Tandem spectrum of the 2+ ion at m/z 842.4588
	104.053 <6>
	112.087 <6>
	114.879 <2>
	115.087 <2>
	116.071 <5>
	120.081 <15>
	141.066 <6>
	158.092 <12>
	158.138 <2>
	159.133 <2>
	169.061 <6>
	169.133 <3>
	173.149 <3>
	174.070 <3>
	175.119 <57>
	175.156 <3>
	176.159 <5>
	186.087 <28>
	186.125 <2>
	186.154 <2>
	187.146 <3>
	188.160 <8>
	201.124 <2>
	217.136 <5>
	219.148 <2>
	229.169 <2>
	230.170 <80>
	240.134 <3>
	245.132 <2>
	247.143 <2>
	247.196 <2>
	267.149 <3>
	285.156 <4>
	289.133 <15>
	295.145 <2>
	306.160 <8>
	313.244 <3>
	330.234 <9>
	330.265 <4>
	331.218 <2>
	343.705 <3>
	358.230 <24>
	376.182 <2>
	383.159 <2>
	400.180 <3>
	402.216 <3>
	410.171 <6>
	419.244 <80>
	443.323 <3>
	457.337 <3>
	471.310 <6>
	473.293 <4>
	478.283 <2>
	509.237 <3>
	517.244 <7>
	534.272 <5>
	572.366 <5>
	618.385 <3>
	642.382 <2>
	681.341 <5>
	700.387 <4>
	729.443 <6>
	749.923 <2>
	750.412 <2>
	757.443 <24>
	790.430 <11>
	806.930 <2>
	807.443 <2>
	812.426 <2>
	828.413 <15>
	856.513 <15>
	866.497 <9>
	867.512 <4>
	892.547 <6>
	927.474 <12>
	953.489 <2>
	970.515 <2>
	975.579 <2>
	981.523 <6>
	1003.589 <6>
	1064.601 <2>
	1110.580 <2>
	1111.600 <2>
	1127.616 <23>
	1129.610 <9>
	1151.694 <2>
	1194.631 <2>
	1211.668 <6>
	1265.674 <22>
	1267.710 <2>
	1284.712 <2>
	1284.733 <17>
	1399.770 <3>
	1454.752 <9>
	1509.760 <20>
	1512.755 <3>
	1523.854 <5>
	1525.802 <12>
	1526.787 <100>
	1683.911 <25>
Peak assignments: 175.119: y1, 306.160: y2, 419.244: y3, 534.272: y4, 681.341: y5, 828.413: y6, 927.474: y7, 1284.733: y8, 1399.770: y9, 700.387: y9²⁺, 749.923: y10²⁺, 186.087: b2, 285.156: b3, 400.180: b4, 757.443: b5, 856.513: b6, 1003.589: b7, 1265.674: b9, 289.133: y2-NH3, 402.216: y3-NH3, 517.244: y4-NH3, 1267.710: y8-NH3, 169.061: b2-NH3, 267.149: b3-H2O, 383.159: b4-NH3, 158.092: a2, 729.443: a5, 975.579: a7, 1683.911: precursor, 217.136: int(LM-CO), 219.148: int(VF-CO), 245.132: int(LM), 247.143: int(VF), 295.145: int(FF), 410.171: int(FFD), 457.337: int(K(tmt)V), 473.293: int(DK(tmt)), 509.237: int(VFFD), 104.053: imm M, 112.087: imm R-NH3, 120.081: imm F, 230.170: whole tag
Possible sequences:
1. ANVDK(tmt)VFFDLMR (0.99)
Formula: C74[13C]4H123N18[15N]O20S
Error: +0.8 ppm
Matched intensity: 59%
Cleavages seen: 10 of 11
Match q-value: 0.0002
Neutral mass: 1682.903 Da

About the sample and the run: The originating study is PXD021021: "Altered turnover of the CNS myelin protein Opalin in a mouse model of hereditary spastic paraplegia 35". Source species: Mus musculus. Experimental condition: material: brain myelin; mixed conditions: wild type and FA2H knockout at 6, 13 and 17 months. The digest was prepared with trypsin. Which instrument? LTQ Orbitrap Velos. Processing: isotope clusters collapsed and converted to charge 1; other peaks left as measured.